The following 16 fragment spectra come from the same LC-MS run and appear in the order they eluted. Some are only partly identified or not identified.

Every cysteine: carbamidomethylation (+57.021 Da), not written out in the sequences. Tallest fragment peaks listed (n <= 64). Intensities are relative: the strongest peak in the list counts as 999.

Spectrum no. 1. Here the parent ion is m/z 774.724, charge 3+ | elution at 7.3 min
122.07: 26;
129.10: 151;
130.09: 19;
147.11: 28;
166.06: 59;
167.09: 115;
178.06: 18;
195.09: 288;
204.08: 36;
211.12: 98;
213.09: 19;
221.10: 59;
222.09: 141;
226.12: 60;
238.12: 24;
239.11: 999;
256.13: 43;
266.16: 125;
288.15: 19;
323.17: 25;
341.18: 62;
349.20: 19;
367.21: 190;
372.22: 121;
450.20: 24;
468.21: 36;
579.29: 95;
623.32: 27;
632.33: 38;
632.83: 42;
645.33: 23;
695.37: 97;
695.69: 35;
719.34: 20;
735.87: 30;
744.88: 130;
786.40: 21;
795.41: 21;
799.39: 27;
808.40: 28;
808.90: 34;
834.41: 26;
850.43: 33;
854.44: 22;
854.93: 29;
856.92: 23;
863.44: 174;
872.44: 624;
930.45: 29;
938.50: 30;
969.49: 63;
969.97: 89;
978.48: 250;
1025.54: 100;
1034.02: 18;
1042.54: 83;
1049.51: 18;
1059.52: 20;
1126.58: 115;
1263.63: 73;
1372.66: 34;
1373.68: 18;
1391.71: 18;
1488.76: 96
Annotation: 129.10 (y1-H2O); 130.09 (y1-NH3); 147.11 (y1); 211.12 (a2); 213.09 (internal PD); 221.10 (b2-H2O); 226.12 (internal PQ); 238.12 (internal PGT-H2O); 239.11 (b2); 256.13 (internal PGT); 266.16 (internal HK); 341.18 (internal KPD); 349.20 (b3-H2O); 367.21 (b3); 372.22 (y3); 468.21 (internal PDPGT); 579.29 (b5); 623.32 (y11-H2O++); 632.33 (y11++); 632.83 (y11++ M+1); 695.37 (y6); 735.87 (y13-H2O++); 744.88 (y13++); 786.40 (y14-H2O++); 795.41 (y14++); 834.41 (b8); 863.44 (y16-H2O++); 872.44 (y16++); 938.50 (y8); 969.49 (y18-H2O++); 969.97 (y18-NH3++); 978.48 (y18++); 1025.54 (y9); 1034.02 (y19-NH3++); 1042.54 (y19++); 1059.52 (b10); 1126.58 (y10); 1263.63 (y11); 1373.68 (y12-H2O); 1391.71 (y12); 1488.76 (y13)
Peptide call: THKPDPGTPQHTSSRPPEPQK - very high, 99%

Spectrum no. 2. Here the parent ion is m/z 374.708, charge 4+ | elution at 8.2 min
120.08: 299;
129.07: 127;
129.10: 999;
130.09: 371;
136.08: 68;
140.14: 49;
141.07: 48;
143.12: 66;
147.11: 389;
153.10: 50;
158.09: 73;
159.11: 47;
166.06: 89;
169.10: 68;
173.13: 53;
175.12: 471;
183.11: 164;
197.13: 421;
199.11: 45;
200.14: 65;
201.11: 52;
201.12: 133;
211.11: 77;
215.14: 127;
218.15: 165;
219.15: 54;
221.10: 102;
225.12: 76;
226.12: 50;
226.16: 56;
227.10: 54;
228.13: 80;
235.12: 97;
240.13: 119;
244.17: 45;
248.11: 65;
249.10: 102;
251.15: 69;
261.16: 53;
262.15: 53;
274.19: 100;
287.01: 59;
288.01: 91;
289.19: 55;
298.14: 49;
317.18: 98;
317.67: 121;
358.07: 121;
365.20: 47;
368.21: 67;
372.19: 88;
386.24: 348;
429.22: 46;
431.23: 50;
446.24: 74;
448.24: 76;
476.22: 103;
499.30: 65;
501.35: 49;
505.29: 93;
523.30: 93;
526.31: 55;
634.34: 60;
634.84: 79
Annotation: 129.10 (a2); 130.09 (y1-NH3); 147.11 (y1); 200.14 (a3); 201.12 (y2-NH3); 218.15 (y2); 228.13 (b3); 298.14 (internal PEA); 429.22 (y4-NH3); 446.24 (y4); 634.84 (y12++)
Peptide call: VGAGSRPKPEAPMAK - high, 90%

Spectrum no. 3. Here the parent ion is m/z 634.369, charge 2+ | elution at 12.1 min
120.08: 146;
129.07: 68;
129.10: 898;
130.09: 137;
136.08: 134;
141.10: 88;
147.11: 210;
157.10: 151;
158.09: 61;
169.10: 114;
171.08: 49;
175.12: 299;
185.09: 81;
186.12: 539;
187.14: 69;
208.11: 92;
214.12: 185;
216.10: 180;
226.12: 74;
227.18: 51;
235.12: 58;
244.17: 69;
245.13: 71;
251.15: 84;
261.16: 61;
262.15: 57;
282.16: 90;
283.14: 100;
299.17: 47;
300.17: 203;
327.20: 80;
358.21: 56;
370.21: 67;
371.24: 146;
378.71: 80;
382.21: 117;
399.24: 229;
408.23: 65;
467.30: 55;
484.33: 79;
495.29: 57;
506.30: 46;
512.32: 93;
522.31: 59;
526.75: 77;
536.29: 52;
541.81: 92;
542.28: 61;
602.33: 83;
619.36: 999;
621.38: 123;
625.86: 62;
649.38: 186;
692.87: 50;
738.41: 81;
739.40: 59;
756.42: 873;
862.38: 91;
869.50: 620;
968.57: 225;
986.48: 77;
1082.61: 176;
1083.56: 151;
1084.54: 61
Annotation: 120.08 (imm F); 158.09 (y1-NH3); 169.10 (b2-NH3); 175.12 (y1); 186.12 (b2); 214.12 (internal NV); 235.12 (internal HP); 245.13 (y2-NH3); 251.15 (internal IH); 262.15 (y2); 282.16 (b3-H2O); 283.14 (b3-NH3); 300.17 (b3); 327.20 (internal NVI); 358.21 (y3-NH3); 371.24 (a4); 378.71 (y6++); 382.21 (b4-NH3); 399.24 (b4); 484.33 (a5); 495.29 (b5-NH3); 512.32 (b5); 522.31 (y4); 541.81 (y9++); 602.33 (y5-NH3); 619.36 (y5); 621.38 (a6); 625.86 (p-NH3++); 649.38 (b6); 738.41 (y6-H2O); 756.42 (y6); 869.50 (y7); 968.57 (y8); 1082.61 (y9)
Peptide call: GKNVIHPFLSR - very high, 99%

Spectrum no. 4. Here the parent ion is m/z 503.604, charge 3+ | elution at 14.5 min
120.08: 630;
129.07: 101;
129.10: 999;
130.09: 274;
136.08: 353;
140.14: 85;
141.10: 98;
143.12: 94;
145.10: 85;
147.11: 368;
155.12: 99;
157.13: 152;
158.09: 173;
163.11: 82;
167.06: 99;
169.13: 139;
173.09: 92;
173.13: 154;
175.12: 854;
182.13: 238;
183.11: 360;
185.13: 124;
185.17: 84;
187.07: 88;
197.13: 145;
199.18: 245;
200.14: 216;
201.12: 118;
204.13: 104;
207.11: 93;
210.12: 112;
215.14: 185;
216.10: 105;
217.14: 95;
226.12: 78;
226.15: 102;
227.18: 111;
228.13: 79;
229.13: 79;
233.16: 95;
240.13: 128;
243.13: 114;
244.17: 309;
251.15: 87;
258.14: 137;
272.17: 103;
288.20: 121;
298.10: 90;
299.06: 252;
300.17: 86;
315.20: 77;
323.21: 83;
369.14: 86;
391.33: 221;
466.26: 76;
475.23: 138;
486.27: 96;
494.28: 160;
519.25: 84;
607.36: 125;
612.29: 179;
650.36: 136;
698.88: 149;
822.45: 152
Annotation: 129.10 (y1-H2O); 130.09 (y1-NH3); 147.11 (y1); 200.14 (a2); 210.12 (b2-H2O); 226.15 (y2-H2O); 228.13 (b2); 244.17 (y2); 315.20 (y3); 323.21 (b3-H2O); 475.23 (y4); 519.25 (y9-H2O++); 612.29 (y5)
Peptide call: QVLLENSLHCAPK - very high, 99%

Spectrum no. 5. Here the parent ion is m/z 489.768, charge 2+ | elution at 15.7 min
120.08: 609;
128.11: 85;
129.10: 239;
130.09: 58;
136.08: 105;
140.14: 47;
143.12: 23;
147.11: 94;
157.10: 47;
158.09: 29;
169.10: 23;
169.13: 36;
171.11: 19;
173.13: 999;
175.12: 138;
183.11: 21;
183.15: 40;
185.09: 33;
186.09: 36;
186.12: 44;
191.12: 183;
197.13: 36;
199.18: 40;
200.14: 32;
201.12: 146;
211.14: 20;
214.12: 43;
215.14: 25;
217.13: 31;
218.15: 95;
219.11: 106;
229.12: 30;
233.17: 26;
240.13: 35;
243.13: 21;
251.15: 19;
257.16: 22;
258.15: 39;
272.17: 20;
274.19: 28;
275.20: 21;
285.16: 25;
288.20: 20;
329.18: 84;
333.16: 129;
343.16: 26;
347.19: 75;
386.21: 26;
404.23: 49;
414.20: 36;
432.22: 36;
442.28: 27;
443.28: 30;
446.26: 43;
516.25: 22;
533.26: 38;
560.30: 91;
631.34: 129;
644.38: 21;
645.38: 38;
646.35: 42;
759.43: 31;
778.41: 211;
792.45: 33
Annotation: 120.08 (imm F); 129.10 (y1-H2O); 130.09 (y1-NH3); 147.11 (y1); 158.09 (internal AN-CO); 173.13 (a2); 183.11 (b2-H2O); 186.09 (internal AN); 186.12 (internal NV-CO); 191.12 (internal FA-CO); 200.14 (y2-H2O); 201.12 (b2); 214.12 (internal NV); 218.15 (y2); 219.11 (internal FA); 229.12 (internal VE); 285.16 (internal ANV); 329.18 (y3-H2O); 333.16 (internal FAN); 343.16 (internal NVE); 347.19 (y3); 414.20 (internal ANVE); 432.22 (internal FANV); 446.26 (y4); 516.25 (b5-NH3); 560.30 (y5); 631.34 (y6); 778.41 (y7)
Peptide call: SIFANVEAK - very high, 99%

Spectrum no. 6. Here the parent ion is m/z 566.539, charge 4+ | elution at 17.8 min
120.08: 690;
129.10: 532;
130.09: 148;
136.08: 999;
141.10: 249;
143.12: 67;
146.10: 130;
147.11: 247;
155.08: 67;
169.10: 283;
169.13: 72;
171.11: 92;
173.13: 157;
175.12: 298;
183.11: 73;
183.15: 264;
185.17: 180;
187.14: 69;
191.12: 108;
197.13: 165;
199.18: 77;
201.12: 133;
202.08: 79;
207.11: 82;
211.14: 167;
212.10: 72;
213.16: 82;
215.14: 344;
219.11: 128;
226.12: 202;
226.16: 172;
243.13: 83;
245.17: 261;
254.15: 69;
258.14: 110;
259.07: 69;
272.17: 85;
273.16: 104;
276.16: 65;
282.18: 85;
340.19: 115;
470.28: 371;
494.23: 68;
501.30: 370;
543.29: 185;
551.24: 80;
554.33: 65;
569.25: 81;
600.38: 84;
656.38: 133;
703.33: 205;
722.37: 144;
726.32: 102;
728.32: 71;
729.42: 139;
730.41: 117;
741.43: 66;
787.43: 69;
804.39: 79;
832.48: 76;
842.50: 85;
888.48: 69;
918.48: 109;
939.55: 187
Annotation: 120.08 (imm F); 129.10 (y1-H2O); 130.09 (y1-NH3); 136.08 (imm Y); 147.11 (y1); 202.08 (b2); 258.14 (y2-H2O); 276.16 (y2); 282.18 (internal APL); 340.19 (internal PLE); 470.28 (y8++); 501.30 (y4); 554.33 (y10++); 569.25 (b5-H2O); 600.38 (y5); 729.42 (y6); 842.50 (y7); 939.55 (y8)
Peptide call: SNCKPSTFAYPAPLEVPKEK - high, 90%

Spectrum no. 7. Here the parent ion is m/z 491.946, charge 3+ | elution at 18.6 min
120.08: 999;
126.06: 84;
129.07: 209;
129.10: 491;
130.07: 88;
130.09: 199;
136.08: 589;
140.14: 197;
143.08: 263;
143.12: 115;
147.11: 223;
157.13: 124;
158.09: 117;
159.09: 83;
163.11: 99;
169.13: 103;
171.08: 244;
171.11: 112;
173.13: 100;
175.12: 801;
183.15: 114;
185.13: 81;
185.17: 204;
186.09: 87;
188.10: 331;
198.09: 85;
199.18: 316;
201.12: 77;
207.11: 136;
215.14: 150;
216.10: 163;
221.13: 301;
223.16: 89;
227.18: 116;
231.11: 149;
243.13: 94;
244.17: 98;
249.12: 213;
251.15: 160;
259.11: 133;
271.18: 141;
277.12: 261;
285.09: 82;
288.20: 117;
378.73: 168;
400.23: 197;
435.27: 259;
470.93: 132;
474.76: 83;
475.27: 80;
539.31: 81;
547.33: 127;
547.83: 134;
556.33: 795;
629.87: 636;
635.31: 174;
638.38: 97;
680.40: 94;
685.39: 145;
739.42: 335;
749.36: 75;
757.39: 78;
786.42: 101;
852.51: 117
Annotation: 120.08 (imm F); 158.09 (y1-NH3); 173.13 (internal TV-CO); 175.12 (y1); 188.10 (a2); 198.09 (b2-H2O); 199.18 (internal LI-CO); 201.12 (internal TV); 215.14 (internal IT); 216.10 (b2); 221.13 (internal TF-CO); 227.18 (internal LI); 231.11 (internal TF-H2O); 243.13 (internal EL); 249.12 (internal TF); 259.11 (internal FE-H2O); 277.12 (internal FE); 378.73 (y6++); 400.23 (y3); 435.27 (y7++); 539.31 (y4-NH3); 547.33 (y9-H2O++); 547.83 (y9-H2O++ M+1); 556.33 (y4); 629.87 (y10++); 638.38 (y5-NH3); 680.40 (y11++); 739.42 (y6-NH3); 852.51 (y7-NH3)
Peptide call: NTFELITVRPQR - very high, 99%

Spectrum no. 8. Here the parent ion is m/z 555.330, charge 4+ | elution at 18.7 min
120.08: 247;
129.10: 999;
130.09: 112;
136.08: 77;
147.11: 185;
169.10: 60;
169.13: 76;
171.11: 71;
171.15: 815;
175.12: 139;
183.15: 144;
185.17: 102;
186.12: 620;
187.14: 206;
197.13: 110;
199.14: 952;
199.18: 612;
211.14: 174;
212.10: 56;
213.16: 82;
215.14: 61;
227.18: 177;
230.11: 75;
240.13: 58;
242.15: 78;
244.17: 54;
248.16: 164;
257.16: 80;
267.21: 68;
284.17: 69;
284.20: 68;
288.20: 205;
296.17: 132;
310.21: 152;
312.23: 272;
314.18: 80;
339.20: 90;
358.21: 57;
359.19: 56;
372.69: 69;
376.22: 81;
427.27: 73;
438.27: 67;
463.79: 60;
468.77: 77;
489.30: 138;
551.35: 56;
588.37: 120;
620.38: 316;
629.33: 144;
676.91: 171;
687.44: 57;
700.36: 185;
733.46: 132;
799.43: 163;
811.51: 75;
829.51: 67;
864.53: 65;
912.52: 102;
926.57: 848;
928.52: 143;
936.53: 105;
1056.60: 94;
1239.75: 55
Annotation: 129.10 (y1-H2O); 130.09 (y1-NH3); 147.11 (y1); 199.18 (a2); 227.18 (b2); 284.17 (y2); 468.77 (y9++); 928.52 (b8); 936.53 (y9)
Peptide call: ILSTIDRELLKPNASVALHK - high, 90%
Looks chimeric with: VPLVAPEDLR (2+), giving 175.12 (y1); 197.13 (b2); 288.20 (y2); 310.21 (b3); 629.33 (y5); 700.36 (y6); 799.43 (y7); 912.52 (y8)

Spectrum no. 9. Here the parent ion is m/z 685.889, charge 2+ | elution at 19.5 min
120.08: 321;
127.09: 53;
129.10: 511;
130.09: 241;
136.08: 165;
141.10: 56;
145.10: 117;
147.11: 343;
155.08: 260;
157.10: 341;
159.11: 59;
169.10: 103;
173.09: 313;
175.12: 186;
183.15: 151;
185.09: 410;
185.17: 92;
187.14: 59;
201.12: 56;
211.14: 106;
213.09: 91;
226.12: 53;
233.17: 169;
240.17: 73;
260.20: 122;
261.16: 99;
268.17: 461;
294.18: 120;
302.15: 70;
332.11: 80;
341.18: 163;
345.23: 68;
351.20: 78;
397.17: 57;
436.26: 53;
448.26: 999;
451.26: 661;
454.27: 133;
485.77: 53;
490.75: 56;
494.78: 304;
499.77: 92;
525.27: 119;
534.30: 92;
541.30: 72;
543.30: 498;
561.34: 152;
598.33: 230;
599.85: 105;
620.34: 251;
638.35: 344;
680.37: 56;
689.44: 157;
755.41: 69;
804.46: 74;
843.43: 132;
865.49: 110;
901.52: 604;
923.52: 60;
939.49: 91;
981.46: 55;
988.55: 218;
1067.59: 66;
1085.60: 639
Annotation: 120.08 (imm F); 129.10 (y1-H2O); 130.09 (y1-NH3); 145.10 (a2); 147.11 (y1); 155.08 (b2-H2O); 157.10 (internal PS-CO); 173.09 (b2); 183.15 (internal LP-CO); 185.09 (internal PS); 211.14 (internal LP); 213.09 (internal PD); 268.17 (b3-H2O); 294.18 (y2); 302.15 (internal PGF); 341.18 (internal PDK); 345.23 (y6++); 351.20 (y3); 397.17 (internal PSPD); 448.26 (y4); 451.26 (y8++); 454.27 (internal PDKL); 485.77 (y9-H2O++); 494.78 (y9++); 525.27 (internal PSPDK); 534.30 (y10-H2O++); 543.30 (y10++); 561.34 (y5); 599.85 (y11++); 638.35 (internal PSPDKL); 689.44 (y6); 804.46 (y7); 901.52 (y8); 923.52 (b9); 988.55 (y9); 1067.59 (y10-H2O); 1085.60 (y10)
Peptide call: ATLPSPDKLPGFK - very high, 99%

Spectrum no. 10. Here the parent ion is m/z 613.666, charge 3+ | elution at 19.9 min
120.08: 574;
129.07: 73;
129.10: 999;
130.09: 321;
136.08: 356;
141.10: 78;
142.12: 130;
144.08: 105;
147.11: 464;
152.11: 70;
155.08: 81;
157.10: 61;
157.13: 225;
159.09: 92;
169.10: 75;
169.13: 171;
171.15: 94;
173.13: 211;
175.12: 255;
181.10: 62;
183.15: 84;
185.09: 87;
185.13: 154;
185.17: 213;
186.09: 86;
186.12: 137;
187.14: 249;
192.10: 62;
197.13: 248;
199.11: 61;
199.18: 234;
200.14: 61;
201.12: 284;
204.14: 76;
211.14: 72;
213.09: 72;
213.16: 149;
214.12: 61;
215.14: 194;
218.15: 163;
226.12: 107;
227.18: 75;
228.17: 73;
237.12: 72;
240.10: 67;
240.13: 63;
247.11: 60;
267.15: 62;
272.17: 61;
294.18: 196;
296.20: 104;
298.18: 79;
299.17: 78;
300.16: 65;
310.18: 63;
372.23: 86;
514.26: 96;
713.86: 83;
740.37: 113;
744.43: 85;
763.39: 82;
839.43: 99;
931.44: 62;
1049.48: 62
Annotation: 120.08 (imm F); 129.10 (y1-H2O); 130.09 (y1-NH3); 147.11 (y1); 187.14 (a2); 197.13 (b2-H2O); 204.14 (y3++); 215.14 (b2); 294.18 (y2); 296.20 (b3-H2O); 713.86 (y11++); 763.39 (y12++)
Peptide call: LTVVKQEDKMEMLFK - high, 90%

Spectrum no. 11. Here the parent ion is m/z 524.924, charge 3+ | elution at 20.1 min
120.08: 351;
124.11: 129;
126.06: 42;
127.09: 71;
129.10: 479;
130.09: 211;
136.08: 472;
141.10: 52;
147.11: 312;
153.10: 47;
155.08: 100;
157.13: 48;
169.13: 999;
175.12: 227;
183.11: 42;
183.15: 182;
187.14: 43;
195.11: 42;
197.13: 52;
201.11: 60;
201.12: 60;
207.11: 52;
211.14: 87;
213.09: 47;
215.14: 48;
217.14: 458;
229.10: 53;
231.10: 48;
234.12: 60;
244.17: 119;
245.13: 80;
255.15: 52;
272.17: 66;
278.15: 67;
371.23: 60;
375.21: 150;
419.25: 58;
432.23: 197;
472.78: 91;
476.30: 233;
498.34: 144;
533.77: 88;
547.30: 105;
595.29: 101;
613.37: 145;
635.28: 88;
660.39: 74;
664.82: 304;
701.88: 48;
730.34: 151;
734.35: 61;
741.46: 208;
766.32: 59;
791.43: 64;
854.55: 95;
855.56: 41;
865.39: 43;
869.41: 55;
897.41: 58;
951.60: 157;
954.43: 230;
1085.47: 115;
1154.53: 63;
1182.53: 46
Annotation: 120.08 (imm F); 129.10 (y1-H2O); 130.09 (y1-NH3); 136.08 (imm Y); 147.11 (y1); 217.14 (a2); 245.13 (b2); 278.15 (y2); 375.21 (y3); 432.23 (y4); 533.77 (y9++); 595.29 (y5); 664.82 (y11++); 730.34 (y12++)
Peptide call: LMFDRSEVYGPMK - very high, 99%

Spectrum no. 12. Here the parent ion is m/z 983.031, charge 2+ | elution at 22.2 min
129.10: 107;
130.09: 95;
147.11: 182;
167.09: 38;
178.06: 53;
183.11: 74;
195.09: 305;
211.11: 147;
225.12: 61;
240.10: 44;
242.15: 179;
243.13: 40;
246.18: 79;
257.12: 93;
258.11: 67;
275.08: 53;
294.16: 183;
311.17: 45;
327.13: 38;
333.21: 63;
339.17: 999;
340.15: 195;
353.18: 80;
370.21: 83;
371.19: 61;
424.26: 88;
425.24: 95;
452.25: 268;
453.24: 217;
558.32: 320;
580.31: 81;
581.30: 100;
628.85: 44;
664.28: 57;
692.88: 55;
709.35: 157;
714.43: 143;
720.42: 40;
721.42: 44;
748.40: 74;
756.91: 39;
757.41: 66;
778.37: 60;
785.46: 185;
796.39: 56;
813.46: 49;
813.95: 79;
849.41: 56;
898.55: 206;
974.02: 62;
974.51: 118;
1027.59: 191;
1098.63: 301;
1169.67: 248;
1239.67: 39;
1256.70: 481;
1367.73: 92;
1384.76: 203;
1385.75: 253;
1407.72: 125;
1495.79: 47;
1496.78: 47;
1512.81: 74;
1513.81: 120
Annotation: 129.10 (y1-H2O); 130.09 (y1-NH3); 147.11 (y1); 225.12 (b2-H2O); 243.13 (b2); 246.18 (y2); 974.51 (p-NH3++); 1027.59 (y10); 1098.63 (y11)
Peptide call: ELTHLCLAKNPIGNTGVK - high, 90%

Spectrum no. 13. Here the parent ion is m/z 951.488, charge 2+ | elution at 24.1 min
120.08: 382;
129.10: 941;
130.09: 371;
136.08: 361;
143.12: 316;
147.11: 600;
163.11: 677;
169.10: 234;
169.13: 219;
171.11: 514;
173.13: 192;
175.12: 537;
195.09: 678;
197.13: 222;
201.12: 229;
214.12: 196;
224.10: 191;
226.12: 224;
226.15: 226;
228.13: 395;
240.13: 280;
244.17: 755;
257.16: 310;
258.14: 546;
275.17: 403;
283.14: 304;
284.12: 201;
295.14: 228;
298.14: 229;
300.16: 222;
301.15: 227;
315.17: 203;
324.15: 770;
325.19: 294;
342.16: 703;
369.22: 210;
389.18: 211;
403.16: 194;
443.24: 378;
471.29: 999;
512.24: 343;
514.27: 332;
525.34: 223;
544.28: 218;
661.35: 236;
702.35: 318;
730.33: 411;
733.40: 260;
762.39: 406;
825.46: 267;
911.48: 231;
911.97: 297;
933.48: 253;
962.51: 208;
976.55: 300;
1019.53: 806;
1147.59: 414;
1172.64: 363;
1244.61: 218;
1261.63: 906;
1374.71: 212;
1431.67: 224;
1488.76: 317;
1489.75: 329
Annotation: 120.08 (imm F); 129.10 (y1-H2O); 130.09 (y1-NH3); 136.08 (imm Y); 147.11 (y1); 195.09 (b2); 257.16 (y2-H2O); 258.14 (y2-NH3); 275.17 (y2); 324.15 (b3-H2O); 325.19 (internal PVQ); 342.16 (b3); 369.22 (internal PSAL); 389.18 (internal PYQ); 471.29 (y4); 730.33 (b6); 733.40 (y6); 1172.64 (y11); 1431.67 (b13)
Peptide call: HGFPYQPSALAFDPVQK - high, 90%

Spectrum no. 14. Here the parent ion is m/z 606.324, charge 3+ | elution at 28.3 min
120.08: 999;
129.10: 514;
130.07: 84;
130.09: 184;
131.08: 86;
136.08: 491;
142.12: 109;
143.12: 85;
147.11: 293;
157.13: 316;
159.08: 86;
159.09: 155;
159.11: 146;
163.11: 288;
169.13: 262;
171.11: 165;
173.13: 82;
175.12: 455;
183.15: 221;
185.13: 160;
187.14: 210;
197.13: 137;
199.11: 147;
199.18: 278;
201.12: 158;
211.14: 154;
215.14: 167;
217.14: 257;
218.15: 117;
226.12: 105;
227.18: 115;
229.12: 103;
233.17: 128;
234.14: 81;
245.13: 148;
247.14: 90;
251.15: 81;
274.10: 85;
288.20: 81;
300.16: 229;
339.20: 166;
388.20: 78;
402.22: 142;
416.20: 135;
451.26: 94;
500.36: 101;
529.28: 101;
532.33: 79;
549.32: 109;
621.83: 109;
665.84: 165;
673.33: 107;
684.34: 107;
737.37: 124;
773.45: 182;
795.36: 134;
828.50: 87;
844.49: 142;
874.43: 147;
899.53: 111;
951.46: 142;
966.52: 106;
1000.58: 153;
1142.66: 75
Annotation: 120.08 (imm F); 175.12 (y1); 951.46 (y8)
Peptide call: SDVPIQLLSATNQFQR - low, 60%; something unlisted - low, 40%

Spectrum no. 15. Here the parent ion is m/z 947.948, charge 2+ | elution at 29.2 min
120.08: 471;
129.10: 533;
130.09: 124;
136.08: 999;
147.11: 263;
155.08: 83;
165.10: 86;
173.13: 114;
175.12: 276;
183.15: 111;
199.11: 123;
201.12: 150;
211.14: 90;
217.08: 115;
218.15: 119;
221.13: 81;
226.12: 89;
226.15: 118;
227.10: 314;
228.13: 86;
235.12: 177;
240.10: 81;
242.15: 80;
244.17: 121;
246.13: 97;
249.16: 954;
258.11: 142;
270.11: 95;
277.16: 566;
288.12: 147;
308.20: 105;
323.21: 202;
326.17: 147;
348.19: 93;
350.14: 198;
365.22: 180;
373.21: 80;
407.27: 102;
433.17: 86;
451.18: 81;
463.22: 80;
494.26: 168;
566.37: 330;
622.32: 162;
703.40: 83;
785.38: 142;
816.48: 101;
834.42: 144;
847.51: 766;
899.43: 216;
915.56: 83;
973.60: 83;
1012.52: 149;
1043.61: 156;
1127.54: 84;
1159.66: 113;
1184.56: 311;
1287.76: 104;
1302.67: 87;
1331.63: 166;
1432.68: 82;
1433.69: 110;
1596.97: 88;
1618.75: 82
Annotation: 120.08 (imm F); 129.10 (y1-H2O); 130.09 (y1-NH3); 136.08 (imm Y); 147.11 (y1); 201.12 (y2-NH3); 217.08 (internal DT); 218.15 (y2); 228.13 (internal IN); 240.10 (internal QE-H2O); 249.16 (a2); 258.11 (internal QE); 270.11 (internal ADT-H2O); 277.16 (b2); 288.12 (internal ADT); 348.19 (b3); 350.14 (internal YAD); 365.22 (y3); 451.18 (internal YADT); 463.22 (b4); 494.26 (y4); 622.32 (y5); 785.38 (y6); 899.43 (y7); 1012.52 (y8); 1127.54 (y9); 1184.56 (y10); 1331.63 (y11); 1432.68 (y12); 1433.69 (y12 M+1); 1618.75 (y14)
Peptide call: IYADTFGDINYQEFAK - very high, 99%

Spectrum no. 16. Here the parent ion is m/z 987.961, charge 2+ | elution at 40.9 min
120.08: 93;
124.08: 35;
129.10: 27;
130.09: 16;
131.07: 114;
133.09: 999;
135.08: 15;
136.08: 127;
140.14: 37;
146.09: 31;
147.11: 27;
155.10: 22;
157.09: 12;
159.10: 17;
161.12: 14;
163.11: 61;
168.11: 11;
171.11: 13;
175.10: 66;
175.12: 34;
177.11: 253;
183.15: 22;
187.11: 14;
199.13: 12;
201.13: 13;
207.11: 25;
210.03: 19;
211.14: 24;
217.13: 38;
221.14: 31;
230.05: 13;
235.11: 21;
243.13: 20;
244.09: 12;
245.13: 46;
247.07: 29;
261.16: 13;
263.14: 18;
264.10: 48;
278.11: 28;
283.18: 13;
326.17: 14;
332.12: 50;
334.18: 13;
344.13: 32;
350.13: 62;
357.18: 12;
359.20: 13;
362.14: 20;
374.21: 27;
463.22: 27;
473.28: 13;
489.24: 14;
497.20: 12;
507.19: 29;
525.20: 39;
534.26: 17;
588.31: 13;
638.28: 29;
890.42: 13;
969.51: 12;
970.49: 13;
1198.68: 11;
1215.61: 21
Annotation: 120.08 (imm F); 136.08 (imm Y); 247.07 (y2-NH3); 264.10 (y2); 332.12 (b3-H2O); 350.13 (b3); 463.22 (b4); 534.26 (b5); 890.42 (b8)
Peptide call: DSFLADQLDPIYVAYNM - high, 90%

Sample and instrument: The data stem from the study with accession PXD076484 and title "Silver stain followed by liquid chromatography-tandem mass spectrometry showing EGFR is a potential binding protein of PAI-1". This sample is of Homo sapiens origin. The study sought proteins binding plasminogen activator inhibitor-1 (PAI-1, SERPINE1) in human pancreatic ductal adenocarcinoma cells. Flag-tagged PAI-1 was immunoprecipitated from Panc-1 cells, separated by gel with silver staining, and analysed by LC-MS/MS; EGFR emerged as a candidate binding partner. Recorded for this sample: strain: Panc-1; material: pancreatic ductal adenocarcinoma cells; treatment: pull-down with bait Flag-PAI-1; extract: anti-Flag immunoprecipitate. The digestion used trypsin. Tandem mass spectra were obtained on Q Exactive Plus by means of HCD fragmentation.